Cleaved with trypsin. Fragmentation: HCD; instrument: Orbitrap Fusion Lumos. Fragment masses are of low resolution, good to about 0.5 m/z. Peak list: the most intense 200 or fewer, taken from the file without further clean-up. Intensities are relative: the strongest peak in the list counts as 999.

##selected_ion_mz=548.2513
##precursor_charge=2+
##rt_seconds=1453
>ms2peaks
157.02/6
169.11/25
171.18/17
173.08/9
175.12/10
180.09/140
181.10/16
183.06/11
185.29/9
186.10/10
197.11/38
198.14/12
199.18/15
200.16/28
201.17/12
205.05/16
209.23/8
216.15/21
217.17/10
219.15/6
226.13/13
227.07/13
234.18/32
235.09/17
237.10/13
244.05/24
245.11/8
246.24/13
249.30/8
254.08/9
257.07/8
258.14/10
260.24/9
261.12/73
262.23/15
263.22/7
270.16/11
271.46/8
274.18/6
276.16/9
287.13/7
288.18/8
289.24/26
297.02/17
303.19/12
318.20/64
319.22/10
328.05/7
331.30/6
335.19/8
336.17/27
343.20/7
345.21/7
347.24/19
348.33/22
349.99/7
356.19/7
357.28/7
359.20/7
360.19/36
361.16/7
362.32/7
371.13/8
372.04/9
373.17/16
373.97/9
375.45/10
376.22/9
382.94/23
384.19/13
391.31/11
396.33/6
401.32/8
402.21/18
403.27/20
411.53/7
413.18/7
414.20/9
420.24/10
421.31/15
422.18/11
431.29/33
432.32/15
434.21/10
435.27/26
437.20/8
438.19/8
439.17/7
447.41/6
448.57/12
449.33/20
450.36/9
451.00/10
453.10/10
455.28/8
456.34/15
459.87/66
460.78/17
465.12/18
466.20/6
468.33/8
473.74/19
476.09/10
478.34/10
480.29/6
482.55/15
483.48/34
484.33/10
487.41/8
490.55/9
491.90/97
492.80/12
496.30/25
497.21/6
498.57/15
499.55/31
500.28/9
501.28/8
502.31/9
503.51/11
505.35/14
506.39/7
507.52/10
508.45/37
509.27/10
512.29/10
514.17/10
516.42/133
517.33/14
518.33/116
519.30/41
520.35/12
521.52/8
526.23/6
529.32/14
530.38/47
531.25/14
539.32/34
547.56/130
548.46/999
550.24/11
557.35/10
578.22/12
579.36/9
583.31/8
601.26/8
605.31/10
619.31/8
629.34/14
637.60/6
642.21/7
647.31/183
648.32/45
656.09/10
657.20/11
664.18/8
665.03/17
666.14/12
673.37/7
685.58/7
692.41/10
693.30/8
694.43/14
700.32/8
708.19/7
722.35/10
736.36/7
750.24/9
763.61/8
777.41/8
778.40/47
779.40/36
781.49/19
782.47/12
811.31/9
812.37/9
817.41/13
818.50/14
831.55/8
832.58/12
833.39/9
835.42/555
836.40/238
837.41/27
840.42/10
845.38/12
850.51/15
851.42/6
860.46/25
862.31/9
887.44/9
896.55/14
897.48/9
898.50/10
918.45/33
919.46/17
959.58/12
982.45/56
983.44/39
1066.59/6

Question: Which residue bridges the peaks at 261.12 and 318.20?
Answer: Difference 57.08, in line with glycine (G) (residue mass 57.02).

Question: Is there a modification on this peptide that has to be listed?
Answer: Yes. What should be reported: oxidation on M2.

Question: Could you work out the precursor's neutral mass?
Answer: 1094.488 Da, obtained as 2 × (m/z − 1.00728).

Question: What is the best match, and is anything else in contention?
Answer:
  IM[Oxidation]GMESAAGGR (secure)

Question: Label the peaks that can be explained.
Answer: 289.24 y3, 360.19 y4, 518.33 y6, 647.31 y7, 778.40 y8, 835.42 y9, 982.45 y10, 491.90 y10 2+, 261.12 b2, 318.20 b3, 578.22 b5, 629.34 y7-H2O, 817.41 y9-H2O, 421.31 a4, 361.16 y4 isotope, 519.30 y6 isotope, 648.32 y7 isotope, 836.40 y9 isotope, 983.44 y10 isotope